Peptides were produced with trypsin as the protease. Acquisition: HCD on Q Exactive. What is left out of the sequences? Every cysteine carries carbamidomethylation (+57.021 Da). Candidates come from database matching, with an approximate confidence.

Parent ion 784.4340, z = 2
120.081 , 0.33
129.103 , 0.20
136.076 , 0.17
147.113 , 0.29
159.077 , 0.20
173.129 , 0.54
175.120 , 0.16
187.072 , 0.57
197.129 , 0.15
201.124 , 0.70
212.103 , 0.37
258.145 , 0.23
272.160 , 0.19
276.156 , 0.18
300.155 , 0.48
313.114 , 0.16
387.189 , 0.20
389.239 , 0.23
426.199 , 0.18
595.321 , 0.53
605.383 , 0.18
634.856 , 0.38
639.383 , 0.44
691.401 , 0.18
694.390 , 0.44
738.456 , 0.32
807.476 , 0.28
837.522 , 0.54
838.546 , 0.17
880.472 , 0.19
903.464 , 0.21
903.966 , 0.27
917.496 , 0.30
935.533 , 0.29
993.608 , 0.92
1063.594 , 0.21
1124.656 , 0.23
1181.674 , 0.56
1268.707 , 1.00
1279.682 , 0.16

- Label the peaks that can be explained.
  129.103,y1-H2O
147.113,y1
159.077,a2
173.129,internal IS-CO
187.072,b2
201.124,internal IS
258.145,y2-H2O
272.160,a3
276.156,y2
300.155,b3
387.189,b4
389.239,y3
426.199,b5-H2O
634.856,y12^2+
639.383,y5
691.401,y13^2+
738.456,y6
837.522,y7
993.608,y9
1124.656,y10
1181.674,y11
1268.707,y12

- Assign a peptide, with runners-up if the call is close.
  DAISGMGVVVHIIEK
Confidence: 0.90
Runners-up: none close
Another precursor seems to contribute: EQGVTFPSGEMQQQLVGSLYR, 3+, precursor 785.39. Ions: y1 175.120, y5 595.321, y6 694.390, y7 807.476, y8 935.533, y9 1063.594